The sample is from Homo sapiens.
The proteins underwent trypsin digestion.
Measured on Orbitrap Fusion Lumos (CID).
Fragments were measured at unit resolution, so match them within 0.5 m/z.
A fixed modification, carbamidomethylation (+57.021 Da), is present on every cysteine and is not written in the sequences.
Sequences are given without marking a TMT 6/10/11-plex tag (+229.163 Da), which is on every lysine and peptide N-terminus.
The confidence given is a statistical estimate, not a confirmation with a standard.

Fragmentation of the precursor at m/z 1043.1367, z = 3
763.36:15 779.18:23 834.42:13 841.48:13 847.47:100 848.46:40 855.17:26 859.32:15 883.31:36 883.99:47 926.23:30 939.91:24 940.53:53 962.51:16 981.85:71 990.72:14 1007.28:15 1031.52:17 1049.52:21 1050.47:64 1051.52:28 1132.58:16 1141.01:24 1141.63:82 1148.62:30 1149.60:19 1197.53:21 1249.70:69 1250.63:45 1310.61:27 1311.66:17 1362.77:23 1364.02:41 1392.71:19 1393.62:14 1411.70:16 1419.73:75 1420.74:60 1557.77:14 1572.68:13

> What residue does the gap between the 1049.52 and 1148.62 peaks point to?
The spacing of 99.10 matches valine (V), whose residue mass is 99.07.

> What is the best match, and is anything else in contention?
DCEEATDFLTCHGLTVSDGCVELNR
P(correct): 99%
Close rivals: none

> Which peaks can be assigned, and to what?
763.36 b(4)+
779.18 y(14)++
834.42 b(5)+
847.47 y(7)+
848.46 y(7)+ M+1
855.17 b(12)++
859.32 y(15)++
883.31 b(13)++
939.91 b(14)++
962.51 y(8)+
990.72 b(15)++
1049.52 y(9)+
1050.47 b(7)+
1051.52 b(7)+ M+1
1141.01 b(18)++
1148.62 y(10)+
1149.60 y(10)+ M+1
1197.53 b(8)+
1249.70 y(11)+ or b(20)++
1310.61 b(9)+
1311.66 b(9)+ M+1
1362.77 y(12)+
1364.02 b(22)++
1411.70 b(10)+
1419.73 y(13)+
1420.74 y(13)+ M+1

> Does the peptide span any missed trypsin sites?
No missed sites.

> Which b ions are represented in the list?
b4, b5, b7, b8, b9, b10, b12, b13, b14, b15, b18 and b22.

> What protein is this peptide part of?
Germinal-center associated nuclear protein (MCM3AP, O60318), residues 912 to 936.

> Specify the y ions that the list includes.
y7, y8, y9, y10, y12, y13, y14 and y15.